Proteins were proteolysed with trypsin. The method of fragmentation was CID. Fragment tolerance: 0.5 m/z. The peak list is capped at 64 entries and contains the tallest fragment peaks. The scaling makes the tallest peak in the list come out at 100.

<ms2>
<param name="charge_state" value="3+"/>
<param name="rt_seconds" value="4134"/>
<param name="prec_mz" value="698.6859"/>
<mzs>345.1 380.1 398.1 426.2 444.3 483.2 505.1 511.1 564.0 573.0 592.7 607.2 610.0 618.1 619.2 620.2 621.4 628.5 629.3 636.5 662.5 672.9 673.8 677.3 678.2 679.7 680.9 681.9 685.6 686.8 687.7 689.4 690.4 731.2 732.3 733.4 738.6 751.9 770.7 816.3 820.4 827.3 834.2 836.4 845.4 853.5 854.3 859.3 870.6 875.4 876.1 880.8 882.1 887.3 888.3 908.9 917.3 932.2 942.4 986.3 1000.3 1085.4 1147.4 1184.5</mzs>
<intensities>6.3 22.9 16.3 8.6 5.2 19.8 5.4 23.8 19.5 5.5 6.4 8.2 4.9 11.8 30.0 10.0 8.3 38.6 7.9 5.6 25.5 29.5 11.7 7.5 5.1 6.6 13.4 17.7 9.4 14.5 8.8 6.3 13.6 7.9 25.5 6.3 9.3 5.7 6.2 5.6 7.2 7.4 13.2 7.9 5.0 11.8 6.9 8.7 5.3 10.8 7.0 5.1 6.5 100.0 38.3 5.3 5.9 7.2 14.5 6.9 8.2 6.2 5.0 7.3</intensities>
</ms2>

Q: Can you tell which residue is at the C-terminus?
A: Lysine, written K.

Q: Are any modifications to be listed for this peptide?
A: Yes, namely carbamidomethylation on C16.

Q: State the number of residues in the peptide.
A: The peptide has 19 residues.

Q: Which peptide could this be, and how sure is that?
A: IFVEELGASESSLLNC[Carbamidomethyl]TPK
P(correct): 99%

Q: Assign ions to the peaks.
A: 345.1 y3; 505.1 y4; 618.1 b5 or y11^2; 619.2 y5; 620.2 y5+i; 672.9 b13-H2O^2; 681.9 b13^2; 731.2 b6; 732.3 y6; 733.4 y6+i; 738.6 b14^2 or y14^2; 827.3 y7-H2O; 845.4 y7; 859.3 b8; 875.4 b16^2

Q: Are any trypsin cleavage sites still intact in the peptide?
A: No missed sites.

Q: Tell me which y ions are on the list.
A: y3, y4, y5, y6 and y7.

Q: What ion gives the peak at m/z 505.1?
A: m/z 505.1 is due to y4, that is, the last 4 residues (CTPK), charge 1+.

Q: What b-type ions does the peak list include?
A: b6, b8, b13 and b16.